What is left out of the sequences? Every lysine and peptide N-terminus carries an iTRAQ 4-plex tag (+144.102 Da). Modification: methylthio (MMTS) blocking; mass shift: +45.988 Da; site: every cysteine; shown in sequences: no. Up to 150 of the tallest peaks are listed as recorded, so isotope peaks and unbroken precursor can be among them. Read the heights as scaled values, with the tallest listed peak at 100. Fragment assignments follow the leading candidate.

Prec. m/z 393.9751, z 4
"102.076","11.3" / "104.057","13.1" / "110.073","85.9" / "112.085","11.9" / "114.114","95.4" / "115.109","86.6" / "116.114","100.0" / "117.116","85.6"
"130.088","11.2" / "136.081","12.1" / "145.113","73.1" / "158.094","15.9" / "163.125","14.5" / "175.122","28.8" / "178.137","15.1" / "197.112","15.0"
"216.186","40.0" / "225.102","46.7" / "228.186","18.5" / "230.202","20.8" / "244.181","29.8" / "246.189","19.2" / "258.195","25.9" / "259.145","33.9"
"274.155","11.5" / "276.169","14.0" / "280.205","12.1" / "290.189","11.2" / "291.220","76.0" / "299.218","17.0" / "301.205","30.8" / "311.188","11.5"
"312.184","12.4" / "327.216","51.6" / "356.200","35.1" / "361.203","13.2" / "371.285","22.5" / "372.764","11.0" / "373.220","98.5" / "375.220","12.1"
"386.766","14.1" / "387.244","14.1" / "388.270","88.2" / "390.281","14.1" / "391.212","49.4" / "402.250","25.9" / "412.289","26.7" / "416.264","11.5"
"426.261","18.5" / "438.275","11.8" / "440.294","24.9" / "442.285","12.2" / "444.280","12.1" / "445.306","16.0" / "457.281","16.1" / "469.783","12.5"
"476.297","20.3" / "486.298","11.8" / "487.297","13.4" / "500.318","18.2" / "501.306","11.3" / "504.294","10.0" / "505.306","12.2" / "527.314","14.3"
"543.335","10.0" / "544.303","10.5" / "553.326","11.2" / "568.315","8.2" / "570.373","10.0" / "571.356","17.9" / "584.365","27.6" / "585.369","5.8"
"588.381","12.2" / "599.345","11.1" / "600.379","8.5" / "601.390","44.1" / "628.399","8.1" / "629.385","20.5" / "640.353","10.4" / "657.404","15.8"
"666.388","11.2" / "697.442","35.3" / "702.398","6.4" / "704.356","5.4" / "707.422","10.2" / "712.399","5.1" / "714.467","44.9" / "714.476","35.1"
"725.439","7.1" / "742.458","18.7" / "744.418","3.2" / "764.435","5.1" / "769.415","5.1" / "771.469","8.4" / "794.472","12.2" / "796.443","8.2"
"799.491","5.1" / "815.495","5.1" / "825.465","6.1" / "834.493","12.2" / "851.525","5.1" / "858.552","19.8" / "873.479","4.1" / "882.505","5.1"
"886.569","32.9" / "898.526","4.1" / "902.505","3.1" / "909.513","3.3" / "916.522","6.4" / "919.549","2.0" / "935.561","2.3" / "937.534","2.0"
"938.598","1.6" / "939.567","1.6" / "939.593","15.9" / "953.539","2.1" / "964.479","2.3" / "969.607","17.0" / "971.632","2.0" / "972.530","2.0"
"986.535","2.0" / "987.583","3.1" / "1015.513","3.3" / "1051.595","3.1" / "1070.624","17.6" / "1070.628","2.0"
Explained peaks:
291.220,y1
388.270,y2
601.390,y4
301.205,y4++
714.476,y5
851.525,y6
469.783,y7++
244.181,b1
391.212,b2
504.294,b3
972.530,b7
584.365,y4-NH3
697.442,y5-NH3
834.493,y6-NH3
1051.595,y8-H2O
327.216,b2-CH4SO
704.356,b5-H2O
216.186,a1
476.297,a3
110.073,H immonium
114.114,reporter
115.109,reporter
116.114,reporter
117.116,reporter
585.369,y4-NH3 isotope
First choice: VM(ox)LMSHLGRPK
P(correct): 0.90
Alternative assignments: VMLM(ox)SHLGRPK (0.05)
Localization is not certain.
Theoretical neutral mass: 1571.8884 Da
Mass error: -10.8 ppm
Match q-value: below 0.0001
Source protein: Phosphoglycerate kinase (pgk, B5ERJ0)
Species: Acidithiobacillus ferrooxidans
Observed mass: 1571.871 Da
Stretches of unproven order: G8-R9

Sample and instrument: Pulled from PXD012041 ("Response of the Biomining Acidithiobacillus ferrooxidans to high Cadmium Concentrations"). The biological material was derived from Acidithiobacillus ferrooxidans ATCC 53993. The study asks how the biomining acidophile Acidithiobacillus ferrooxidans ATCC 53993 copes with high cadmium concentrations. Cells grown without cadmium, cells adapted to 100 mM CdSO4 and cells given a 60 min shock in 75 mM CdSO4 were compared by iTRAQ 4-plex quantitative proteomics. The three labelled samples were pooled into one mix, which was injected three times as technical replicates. Sample conditions: strain: ATCC 53993; material: cells; itraq mix: control (114), adapted to 100 mM CdSO4 (115), 60 min shock in 75 mM CdSO4 (116). Proteins were digested with trypsin. Instrument used: TripleTOF 5600.